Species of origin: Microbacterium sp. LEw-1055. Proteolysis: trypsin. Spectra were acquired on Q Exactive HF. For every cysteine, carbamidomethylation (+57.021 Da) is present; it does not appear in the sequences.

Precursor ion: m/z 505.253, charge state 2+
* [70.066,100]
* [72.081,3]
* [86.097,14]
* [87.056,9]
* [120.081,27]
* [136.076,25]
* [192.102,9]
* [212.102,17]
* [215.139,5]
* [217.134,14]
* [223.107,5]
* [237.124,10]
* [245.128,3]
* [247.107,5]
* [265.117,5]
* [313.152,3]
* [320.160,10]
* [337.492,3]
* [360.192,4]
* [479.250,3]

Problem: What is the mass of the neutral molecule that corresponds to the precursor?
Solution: It comes to 1008.491 Da, via (m/z − 1.00728) × 2.

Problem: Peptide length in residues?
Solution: The peptide is 9 residues long.

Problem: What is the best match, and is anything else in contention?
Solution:
1. YTLTPNPFG (prob. 0.99)

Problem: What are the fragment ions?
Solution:
70.066 → imm P
120.081 → imm F
136.076 → imm Y
212.102 → internal PN
217.134 → internal PF-CO
86.097 → imm L/I
320.160 → y3+
237.124 → a2+
87.056 → imm N
265.117 → b2+
215.139 → internal TL
247.107 → b2-H2O+
223.107 → y2+
360.192 → b3-H2O+
479.250 → b4+
313.152 → internal TPN
245.128 → internal PF

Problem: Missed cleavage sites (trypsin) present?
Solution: No missed sites.

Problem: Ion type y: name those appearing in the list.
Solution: y2 and y3.